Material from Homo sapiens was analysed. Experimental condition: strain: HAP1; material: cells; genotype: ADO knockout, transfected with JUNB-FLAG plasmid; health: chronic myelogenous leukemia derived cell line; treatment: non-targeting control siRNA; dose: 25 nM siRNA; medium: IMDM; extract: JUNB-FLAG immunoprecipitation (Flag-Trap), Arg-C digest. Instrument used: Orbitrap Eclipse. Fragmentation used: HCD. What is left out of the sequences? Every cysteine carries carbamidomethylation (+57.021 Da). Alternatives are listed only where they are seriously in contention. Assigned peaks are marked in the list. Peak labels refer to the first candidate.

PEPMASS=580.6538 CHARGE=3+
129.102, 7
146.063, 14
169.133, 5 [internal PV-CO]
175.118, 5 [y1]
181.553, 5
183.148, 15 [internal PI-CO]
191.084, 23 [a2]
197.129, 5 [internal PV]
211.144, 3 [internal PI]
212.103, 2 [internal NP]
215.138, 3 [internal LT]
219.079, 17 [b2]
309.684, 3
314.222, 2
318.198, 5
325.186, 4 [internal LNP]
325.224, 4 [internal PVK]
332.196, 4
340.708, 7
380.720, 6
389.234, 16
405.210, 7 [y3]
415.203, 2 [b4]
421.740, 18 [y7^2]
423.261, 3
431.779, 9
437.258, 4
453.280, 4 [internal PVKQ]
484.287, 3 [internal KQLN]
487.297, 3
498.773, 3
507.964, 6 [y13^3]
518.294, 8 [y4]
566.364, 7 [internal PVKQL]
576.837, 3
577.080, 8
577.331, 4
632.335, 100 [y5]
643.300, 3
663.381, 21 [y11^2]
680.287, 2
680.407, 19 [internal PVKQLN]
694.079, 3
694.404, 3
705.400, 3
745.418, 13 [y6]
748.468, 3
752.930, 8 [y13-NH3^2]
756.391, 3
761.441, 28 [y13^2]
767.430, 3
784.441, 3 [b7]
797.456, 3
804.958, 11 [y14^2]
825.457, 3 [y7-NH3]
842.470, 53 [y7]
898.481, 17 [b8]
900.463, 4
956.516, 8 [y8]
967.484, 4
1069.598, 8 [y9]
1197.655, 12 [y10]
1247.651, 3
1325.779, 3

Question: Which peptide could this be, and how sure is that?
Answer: MSPVKQLNPINLTER 99%